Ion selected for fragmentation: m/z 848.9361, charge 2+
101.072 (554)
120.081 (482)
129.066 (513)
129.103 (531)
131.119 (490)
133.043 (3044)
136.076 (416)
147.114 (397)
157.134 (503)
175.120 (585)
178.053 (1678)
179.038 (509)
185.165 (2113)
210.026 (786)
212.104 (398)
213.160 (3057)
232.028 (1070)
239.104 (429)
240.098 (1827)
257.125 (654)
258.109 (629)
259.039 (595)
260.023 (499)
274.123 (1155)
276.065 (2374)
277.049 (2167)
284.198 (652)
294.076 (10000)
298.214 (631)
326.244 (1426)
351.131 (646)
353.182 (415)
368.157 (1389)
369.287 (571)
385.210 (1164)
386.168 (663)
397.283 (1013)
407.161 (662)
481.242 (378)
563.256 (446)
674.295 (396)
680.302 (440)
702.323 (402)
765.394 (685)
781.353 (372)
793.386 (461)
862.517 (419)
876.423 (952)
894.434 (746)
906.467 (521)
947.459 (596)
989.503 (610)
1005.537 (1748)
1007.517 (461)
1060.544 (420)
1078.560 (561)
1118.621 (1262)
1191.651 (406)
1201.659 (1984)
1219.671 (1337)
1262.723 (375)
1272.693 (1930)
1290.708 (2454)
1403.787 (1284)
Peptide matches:
1. IVLALEGGHDLTAIC(cam)D - firm
Mods: carbamidomethylation on C15
Chemical formula: C73H121N19O25S
Mass error: +4.4 ppm
Explained intensity: 57%
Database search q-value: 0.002
Protein match: Histone deacetylase 4 (HDAC4, P56524)
Protein positions: 968-983
Organism: Homo sapiens
Observed mass: 1695.858 Da
Cleavage: one end was not made by the enzyme
Order not fixed by the main ion series: I1-V2, L5-D10, C15-D16
Labelled peaks: Imm-C(cam) (133.043), a2 (185.165), b2 (213.160), IC(cam) internal (274.123), y2-H2O (276.065), VLA internal (284.198), y2 (294.076), LAL internal (298.214), b3 (326.244), a4 (369.287), b4 (397.283), y3 (407.161), b10 (1005.537), b11 (1118.621), b12-H2O (1201.659), b12 (1219.671), b13-H2O (1272.693), b13 (1290.708), b14 (1403.787)

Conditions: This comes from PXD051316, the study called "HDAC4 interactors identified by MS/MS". Species sampled: Homo sapiens. Sample details: strain: SK-LMS-1; material: cell lysate; genotype: HDAC4-GFP expression; treatment: HDAC4-GFP pull-down (GFP-Trap beads); extract: immunoprecipitate, in-gel trypsin digest; method: nano LC-MS/MS, Top20 data-dependent acquisition. The digestion used trypsin. Frag. method: HCD.